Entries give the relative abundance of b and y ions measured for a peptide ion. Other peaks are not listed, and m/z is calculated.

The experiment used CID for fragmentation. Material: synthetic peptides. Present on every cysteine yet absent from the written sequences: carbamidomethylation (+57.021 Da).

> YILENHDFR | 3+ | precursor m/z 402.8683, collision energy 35
-----
277.15, 10 = b2
322.19, 5 = y2
344.66, 3 = y5^2
465.73, 100 = y7^2
522.27, 9 = y8^2
-----

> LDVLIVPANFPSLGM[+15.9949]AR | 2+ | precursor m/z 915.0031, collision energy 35
-----
328.19, 4 = b3
441.27, 8 = b4
450.21, 1 = y4
540.27, 12 = y10^2
554.35, 10 = b5
588.80, 3 = y11^2
638.33, 3 = y12^2
653.42, 21 = b6
747.38, 10 = y7
751.41, 1 = y14^2
894.45, 4 = y8
1008.49, 2 = y9
1079.53, 1 = y10
1082.62, 5 = b10
1176.58, 100 = y11
1275.65, 22 = y12
1379.79, 1 = b13
1388.74, 3 = y13
-----

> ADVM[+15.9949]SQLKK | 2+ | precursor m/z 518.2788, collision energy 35
-----
147.11, 1 = y1
187.07, 1 = b2
275.21, 3 = y2
286.14, 3 = b3
375.71, 3 = y6^2
388.29, 2 = y3
425.25, 100 = y7^2
433.18, 4 = b4
482.76, 10 = y8^2
603.38, 14 = y5
648.27, 2 = b6
750.42, 9 = y6
761.35, 6 = b7
849.49, 3 = y7
889.44, 3 = b8
-----

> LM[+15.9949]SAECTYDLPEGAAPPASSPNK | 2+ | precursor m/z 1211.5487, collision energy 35
-----
358.21, 1 = y3
445.24, 3 = y4
532.27, 2 = y5
603.31, 2 = y6
700.36, 5 = y7
708.27, 1 = b6
797.42, 100 = y8
807.39, 1 = y16^2
809.32, 2 = b7
868.45, 23 = y9
937.93, 1 = y18^2
939.49, 4 = y10
972.38, 5 = b8
996.51, 16 = y11
1081.49, 1 = y21^2
1087.41, 13 = b9
1125.55, 2 = y12
1200.49, 10 = b10
1222.61, 62 = y13
1335.69, 16 = y14
1426.59, 4 = b12
1450.72, 12 = y15
1483.61, 2 = b13
1554.65, 11 = b14
1613.78, 8 = y16
1625.68, 47 = b15
1714.83, 5 = y17
1874.86, 4 = y18
1890.82, 3 = b18
1977.86, 3 = b19
-----

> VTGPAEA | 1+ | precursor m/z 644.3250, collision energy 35
-----
201.12, 3 = b2
219.10, 1 = y2
290.13, 1 = y3
355.20, 24 = b4
387.19, 33 = y4
426.23, 20 = b5
444.21, 85 = y5
545.26, 9 = y6
555.28, 100 = b6
-----

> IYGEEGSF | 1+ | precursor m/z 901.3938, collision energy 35
-----
277.15, 3 = b2
334.18, 4 = b3
439.18, 25 = y4
463.22, 26 = b4
568.22, 15 = y5
592.26, 60 = b5
625.25, 82 = y6
649.28, 41 = b6
736.31, 100 = b7
788.31, 38 = y7
-----

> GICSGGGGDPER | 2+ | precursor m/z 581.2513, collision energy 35
-----
175.12, 1 = y1
331.14, 13 = b3
401.21, 33 = y3
418.18, 5 = b4
475.20, 8 = b5
496.20, 100 = y10^2
516.24, 8 = y4
532.22, 6 = b6
573.26, 14 = y5
589.24, 1 = b7
630.28, 14 = y6
646.26, 4 = b8
687.31, 26 = y7
744.33, 30 = y8
761.29, 24 = b9
831.36, 37 = y9
987.38, 4 = b11
991.39, 10 = y10
-----

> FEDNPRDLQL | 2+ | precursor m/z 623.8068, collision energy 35
-----
260.16, 6 = y2
277.12, 13 = b2
371.22, 2 = y6^2
373.24, 5 = y3
380.17, 6 = b6^2
392.15, 6 = b3
428.24, 2 = y7^2
485.75, 6 = y8^2
488.27, 5 = y4
494.23, 13 = b8^2
506.19, 17 = b4
550.27, 40 = y9^2
558.26, 100 = b9^2
603.24, 5 = b5
644.37, 2 = y5
741.43, 20 = y6
759.34, 5 = b6
855.47, 7 = y7
874.37, 9 = b7
970.50, 21 = y8
987.45, 22 = b8
1115.51, 5 = b9
-----

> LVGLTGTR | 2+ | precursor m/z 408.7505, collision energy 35
-----
213.16, 28 = b2
270.18, 4 = b3
276.17, 2 = y2
333.19, 8 = y3
352.21, 2 = y7^2
383.27, 9 = b4
434.24, 21 = y4
484.31, 4 = b5
541.33, 1 = b6
547.32, 3 = y5
604.34, 100 = y6
703.41, 3 = y7
-----

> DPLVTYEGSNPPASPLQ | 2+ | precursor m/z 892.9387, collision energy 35
-----
260.16, 1 = y2
326.17, 2 = b3
357.21, 23 = y3
425.24, 5 = b4
444.25, 13 = y4
526.29, 3 = b5
612.34, 4 = y6
689.35, 4 = b6
709.39, 100 = y7
818.39, 15 = b7
823.43, 12 = y8
875.41, 29 = b8
910.46, 2 = y9
962.45, 11 = b9
967.48, 13 = y10
1076.49, 57 = b10
1096.53, 10 = y11
1173.54, 3 = b11
1259.59, 4 = y12
1341.63, 14 = b13
1360.64, 7 = y13
1428.66, 28 = b14
1525.72, 2 = b15
1638.80, 4 = b16
-----

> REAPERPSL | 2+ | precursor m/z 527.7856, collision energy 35
-----
219.13, 5 = y2
227.62, 8 = b4^2
286.15, 13 = b2
316.19, 30 = y3
349.70, 2 = y6^2
357.19, 19 = b3
370.20, 100 = b6^2
418.72, 3 = b7^2
454.24, 13 = b4
462.24, 43 = b8^2
472.29, 25 = y4
583.28, 51 = b5
601.33, 5 = y5
698.38, 23 = y6
739.38, 9 = b6
769.42, 34 = y7
898.46, 25 = y8
-----

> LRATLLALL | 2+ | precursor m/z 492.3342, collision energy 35
-----
245.19, 8 = y2
316.22, 3 = y3
370.24, 13 = b7^2
426.79, 100 = b8^2
429.31, 2 = y4
435.79, 1 = y8^2
555.36, 2 = b5
668.45, 9 = b6
739.48, 36 = b7
852.57, 16 = b8
-----

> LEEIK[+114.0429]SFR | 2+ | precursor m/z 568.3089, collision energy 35
-----
175.12, 9 = y1
243.13, 51 = b2
322.19, 25 = y2
326.18, 5 = y4^2
372.18, 49 = b3
382.72, 5 = y5^2
409.22, 92 = y3
447.25, 30 = y6^2
481.25, 3 = b7^2
485.26, 29 = b4
511.77, 43 = y7^2
651.36, 96 = y4
727.40, 46 = b5
764.44, 51 = y5
814.43, 17 = b6
893.48, 100 = y6
961.50, 19 = b7
1022.53, 6 = y7
-----

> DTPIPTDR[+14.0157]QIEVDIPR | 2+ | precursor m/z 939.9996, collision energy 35
-----
385.26, 20 = y3
570.33, 12 = y9^2
599.35, 5 = y5
726.89, 2 = y12^2
728.39, 1 = y6
831.96, 4 = y14^2
841.48, 1 = y7
882.49, 100 = y15^2
969.54, 1 = y8
1139.65, 1 = y9
1280.65, 4 = b11
1379.72, 10 = b12
1494.74, 24 = b13
1607.83, 3 = b14
-----